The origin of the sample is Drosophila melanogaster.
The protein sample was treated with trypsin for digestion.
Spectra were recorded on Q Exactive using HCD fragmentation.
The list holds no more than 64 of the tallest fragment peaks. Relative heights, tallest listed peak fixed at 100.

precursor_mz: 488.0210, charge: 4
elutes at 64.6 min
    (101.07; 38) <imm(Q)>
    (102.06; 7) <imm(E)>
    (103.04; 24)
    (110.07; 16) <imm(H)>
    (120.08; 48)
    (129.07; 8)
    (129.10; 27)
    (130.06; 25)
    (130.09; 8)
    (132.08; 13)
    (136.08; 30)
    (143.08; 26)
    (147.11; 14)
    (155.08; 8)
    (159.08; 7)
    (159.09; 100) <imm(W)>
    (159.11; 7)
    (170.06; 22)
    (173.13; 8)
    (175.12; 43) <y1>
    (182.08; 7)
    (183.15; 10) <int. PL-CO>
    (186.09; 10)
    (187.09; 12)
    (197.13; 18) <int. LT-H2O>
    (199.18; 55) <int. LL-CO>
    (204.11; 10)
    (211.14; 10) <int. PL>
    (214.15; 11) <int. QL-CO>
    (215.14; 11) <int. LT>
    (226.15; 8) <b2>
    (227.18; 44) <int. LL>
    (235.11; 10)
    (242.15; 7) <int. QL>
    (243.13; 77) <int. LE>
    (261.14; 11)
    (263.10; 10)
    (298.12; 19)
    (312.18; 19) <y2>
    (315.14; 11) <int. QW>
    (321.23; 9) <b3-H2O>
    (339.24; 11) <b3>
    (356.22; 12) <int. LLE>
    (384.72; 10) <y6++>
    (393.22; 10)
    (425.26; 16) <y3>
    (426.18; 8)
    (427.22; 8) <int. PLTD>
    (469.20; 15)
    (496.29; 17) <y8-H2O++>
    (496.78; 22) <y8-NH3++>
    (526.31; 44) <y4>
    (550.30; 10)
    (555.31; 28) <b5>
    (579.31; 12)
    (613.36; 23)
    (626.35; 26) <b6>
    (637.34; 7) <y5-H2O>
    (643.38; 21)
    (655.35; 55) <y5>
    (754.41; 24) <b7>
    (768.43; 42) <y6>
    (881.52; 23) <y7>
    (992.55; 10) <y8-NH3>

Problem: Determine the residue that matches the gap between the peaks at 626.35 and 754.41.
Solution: The distance between the peaks is 128.06, which fits the residue mass of glutamine (Q), 128.06.

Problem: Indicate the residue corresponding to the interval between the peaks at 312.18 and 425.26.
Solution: It works out to 113.08, which fits leucine or isoleucine (L/I) (residue mass 113.08).

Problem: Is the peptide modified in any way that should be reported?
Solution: No.

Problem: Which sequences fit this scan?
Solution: KPLTDAQWQLLETLHR
ID confidence: 99%

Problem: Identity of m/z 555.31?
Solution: The signal at m/z 555.31 corresponds to b5, namely the first 5 residues (KPLTD), charge 1+.